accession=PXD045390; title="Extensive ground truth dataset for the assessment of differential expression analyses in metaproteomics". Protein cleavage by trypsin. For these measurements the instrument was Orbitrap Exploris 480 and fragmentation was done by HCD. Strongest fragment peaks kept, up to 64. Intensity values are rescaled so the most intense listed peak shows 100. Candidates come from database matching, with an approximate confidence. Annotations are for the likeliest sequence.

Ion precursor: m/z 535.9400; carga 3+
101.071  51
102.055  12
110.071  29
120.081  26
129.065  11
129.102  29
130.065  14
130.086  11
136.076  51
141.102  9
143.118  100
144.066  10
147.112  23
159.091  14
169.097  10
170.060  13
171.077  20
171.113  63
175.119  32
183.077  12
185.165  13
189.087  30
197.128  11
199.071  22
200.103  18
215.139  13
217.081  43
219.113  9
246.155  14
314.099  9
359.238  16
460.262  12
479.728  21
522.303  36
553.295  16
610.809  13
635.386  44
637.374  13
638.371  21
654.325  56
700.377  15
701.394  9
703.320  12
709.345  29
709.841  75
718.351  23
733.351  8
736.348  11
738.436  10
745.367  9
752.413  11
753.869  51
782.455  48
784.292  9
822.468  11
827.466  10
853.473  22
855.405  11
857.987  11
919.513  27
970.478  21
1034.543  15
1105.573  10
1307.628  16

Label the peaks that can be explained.
a2 (143.118), y12-NH3^2 (709.841), b2 (171.113), y11^2 (654.325), y13^2 (753.869), imm Q (101.071), imm Y (136.076), y6 (782.455), y5 (635.386), y4 (522.303), y1 (175.119), y12-H2O^2 (709.345), imm H (110.071), y7 (919.513), imm F (120.081), y12^2 (718.351), int(AQ) (200.103), y3 (359.238), y11 (1307.628), y9^2 (553.295), y8 (1034.543), y2 (246.155), y10^2 (610.809), y7^2 (460.262), y9 (1105.573), y13-NH3^2 (745.367)

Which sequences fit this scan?
VAQSDAN(deam)HFLYLAR (very strong, 99%)

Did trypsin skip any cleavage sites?
No missed cleavages.

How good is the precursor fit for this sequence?
The theoretical m/z is 535.9388, which gives an error of +2.2 ppm.

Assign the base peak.
m/z: 143.118 | Ion: a2 | Description: the first 2 residues (VA), charge 1+, minus CO

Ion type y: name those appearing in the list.
y1, y2, y3, y4, y5, y6, y7, y8, y9, y10, y11, y12 and y13.